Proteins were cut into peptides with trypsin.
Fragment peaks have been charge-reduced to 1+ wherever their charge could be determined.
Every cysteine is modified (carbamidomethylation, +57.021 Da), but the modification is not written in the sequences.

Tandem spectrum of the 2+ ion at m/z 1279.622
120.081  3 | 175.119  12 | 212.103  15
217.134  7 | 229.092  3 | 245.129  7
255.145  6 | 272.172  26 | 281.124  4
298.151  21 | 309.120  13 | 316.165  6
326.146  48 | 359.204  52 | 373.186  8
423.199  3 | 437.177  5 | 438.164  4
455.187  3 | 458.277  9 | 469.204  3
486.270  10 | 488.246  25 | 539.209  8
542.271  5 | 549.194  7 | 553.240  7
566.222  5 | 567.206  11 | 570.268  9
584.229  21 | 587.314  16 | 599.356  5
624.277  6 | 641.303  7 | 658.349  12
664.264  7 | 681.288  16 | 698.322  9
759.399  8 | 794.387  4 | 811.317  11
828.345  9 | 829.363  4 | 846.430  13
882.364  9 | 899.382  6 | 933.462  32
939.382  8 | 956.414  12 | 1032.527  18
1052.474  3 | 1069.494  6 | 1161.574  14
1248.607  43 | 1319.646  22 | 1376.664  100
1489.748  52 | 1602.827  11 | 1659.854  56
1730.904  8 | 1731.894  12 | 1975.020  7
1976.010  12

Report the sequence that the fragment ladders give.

The precursor at m/z 1279.622, charge 2+, has a neutral mass of 2557.229 Da.

y series read C-terminus first; origin at water plus a proton (19.018):
y1 175.119: +156.101 = R
y2 272.172: +97.053 = P
y3 359.204: +87.032 = S
y4 488.246: +129.042 = E
y5 587.314: +99.068 = V
y6 658.349: +71.035 = A
y7 759.399: +101.050 = T
y8 846.430: +87.031 = S
y9 933.462: +87.032 = S
y10 1032.527: +99.065 = V
y11 1161.574: +129.047 = E
y12 1248.607: +87.033 = S
y13 1319.646: +71.039 = A
y14 1376.664: +57.018 = G
y15 1489.748: +113.084 = L/I
y16 1602.827: +113.079 = L/I
y17 1659.854: +57.027 = G
y18 1730.904: +71.050 = A
y20 1975.020: +244.116 = possibly F + P, or L/I + M
Step from the last y ion to MH+: 583.22 = an unresolved gap

In the b series, reading runs from the N-terminus and begins at a proton (1.007):
b 584.229: +583.222 = an unresolved gap
b 681.288: +97.059 = P
b 828.345: +147.057 = F
b 899.382: +71.037 = A
b 956.414: +57.032 = G
b 1069.494: +113.080 = L/I

Combined: {583.222}PFAGLLGASEVSSTAVESPR. These steps give only the mass of each gap. Any L could be I.

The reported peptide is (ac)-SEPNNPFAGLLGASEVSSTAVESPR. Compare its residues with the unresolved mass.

(ac)-SEPNN accounts for the 583.222 gap (calc. 583.224).
The whole peptide comes to 2557.230 Da, against 2557.229 measured.

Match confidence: confident, 99%
Assignments:
| m/z | ion |
|---|---|
| 120.081 | Imm-F |
| 175.119 | y1 |
| 212.103 | internal-PN |
| 217.134 | internal-PF-CO |
| 229.092 | internal-NN |
| 245.129 | internal-PF |
| 255.145 | y2-NH3 |
| 272.172 | y2 |
| 316.165 | internal-PFA |
| 326.146 | internal-PNN |
| 359.204 | y3 |
| 373.186 | internal-PFAG |
| 423.199 | internal-PNNP |
| 455.187 | internal-EPNN |
| 486.270 | internal-PFAGL |
| 488.246 | y4 |
| 566.222 | b5-H2O |
| 567.206 | b5-NH3 |
| 570.268 | internal-PNNPF |
| 584.229 | b5 |
| 587.314 | y5 |
| 599.356 | internal-PFAGLL |
| 641.303 | internal-PNNPFA |
| 658.349 | y6 |
| 681.288 | b6 |
| 759.399 | y7 |
| 828.345 | b7 |
| 846.430 | y8 |
| 882.364 | b8-NH3 |
| 899.382 | b8 |
| 933.462 | y9 |
| 939.382 | b9-NH3 |
| 956.414 | b9 |
| 1032.527 | y10 |
| 1052.474 | b10-NH3 |
| 1069.494 | b10 |
| 1161.574 | y11 |
| 1248.607 | y12 |
| 1319.646 | y13 |
| 1376.664 | y14 |
| 1489.748 | y15 |
| 1602.827 | y16 |
| 1659.854 | y17 |
| 1730.904 | y18 |
| 1731.894 | y18+i |
| 1975.020 | y20 |
| 1976.010 | y20+i |